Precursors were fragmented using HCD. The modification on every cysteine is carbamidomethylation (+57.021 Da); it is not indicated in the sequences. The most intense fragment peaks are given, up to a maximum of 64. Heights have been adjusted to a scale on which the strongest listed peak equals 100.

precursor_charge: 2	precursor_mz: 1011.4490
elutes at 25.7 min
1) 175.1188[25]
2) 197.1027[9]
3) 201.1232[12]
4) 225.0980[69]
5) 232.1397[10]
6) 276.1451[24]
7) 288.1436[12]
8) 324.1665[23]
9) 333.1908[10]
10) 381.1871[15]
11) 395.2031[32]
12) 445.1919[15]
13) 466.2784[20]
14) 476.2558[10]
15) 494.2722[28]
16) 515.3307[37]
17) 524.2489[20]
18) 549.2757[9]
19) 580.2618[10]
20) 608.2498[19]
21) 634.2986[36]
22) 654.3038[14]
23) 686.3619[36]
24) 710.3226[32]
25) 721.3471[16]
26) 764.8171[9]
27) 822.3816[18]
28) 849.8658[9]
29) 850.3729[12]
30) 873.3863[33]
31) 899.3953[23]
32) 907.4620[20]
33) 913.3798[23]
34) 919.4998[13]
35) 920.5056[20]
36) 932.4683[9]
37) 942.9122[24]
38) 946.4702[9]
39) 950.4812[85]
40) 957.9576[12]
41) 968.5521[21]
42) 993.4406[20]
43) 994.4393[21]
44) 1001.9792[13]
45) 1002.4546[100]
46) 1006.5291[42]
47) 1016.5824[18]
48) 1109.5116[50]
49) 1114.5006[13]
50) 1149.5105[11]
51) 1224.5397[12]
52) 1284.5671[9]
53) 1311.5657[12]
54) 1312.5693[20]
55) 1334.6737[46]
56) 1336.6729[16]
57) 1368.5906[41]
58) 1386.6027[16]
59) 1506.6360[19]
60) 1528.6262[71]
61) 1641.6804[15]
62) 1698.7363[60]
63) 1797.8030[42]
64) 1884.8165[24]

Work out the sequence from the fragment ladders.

In neutral form, the 2+ precursor at m/z 1011.4490 has a mass of 2020.883 Da.

y ions: C-terminus first, starting mass water plus a proton (19.018):
y1 175.1188: +156.1010 = R
y2 232.1397: +57.0209 = G
y3 395.2031: +163.0634 = Y
y4 524.2489: +129.0458 = E
y5 710.3226: +186.0737 = W
y6 873.3863: +163.0637 = Y
y8 1109.5116: +236.1253 = a gap (could be H + V, in either order)
y9 1224.5397: +115.0281 = D
y10 1311.5657: +87.0260 = S
y11 1368.5906: +57.0249 = G
y12 1528.6262: +160.0356 = C(+57.02)
y14 1698.7363: +170.1101 = a gap (could be A + V, or G + L/I, in either order)
y15 1797.8030: +99.0667 = V
y16 1884.8165: +87.0135 = S
Difference between MH+ and the last y ion: 137.07 = H

b series (read from the N-terminus; start 1.007, a proton):
b2 225.0980: +224.0907 = a gap (could be H + S, in either order)
b3 324.1665: +99.0685 = V
b4 381.1871: +57.0206 = G
b5 494.2722: +113.0851 = L/I
b6 654.3038: +160.0316 = C(+57.02)
b? 913.3798: +259.0760 = a stretch that the mass alone does not identify
b? 1149.5105: +236.1307 = a gap (could be H + V, in either order)
b? 1312.5693: +163.0588 = Y

Combined: HSVGLCGSD(236.1307 Da)YWEYGR. These steps give only the mass of each gap. Mass does not tell L from I, so L stands for either.

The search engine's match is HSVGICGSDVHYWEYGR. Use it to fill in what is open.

VH accounts for the 236.1307 gap (calc. 236.127).
Whole peptide: calculated 2020.885 Da, measured 2020.883.

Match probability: 99%
Assignments:
ion	m/z
y1	175.1188
a2	197.1027
b2	225.0980
y2	232.1397
b3	324.1665
b4	381.1871
y3	395.2031
a5	466.2784
b5-18	476.2558
b5	494.2722
y4	524.2489
b6	654.3038
y5	710.3226
y12^2	764.8171
y14^2	849.8658
y14^2 iso1	850.3729
y6	873.3863
y15^2	899.3953
b9	913.3798
y16^2	942.9122
b10-18	994.4393
precursor-18^2	1002.4546
y8	1109.5116
b11	1149.5105
y9	1224.5397
a12	1284.5671
y10	1311.5657
b12	1312.5693
y11	1368.5906
y12	1528.6262
y14	1698.7363
y15	1797.8030
y16	1884.8165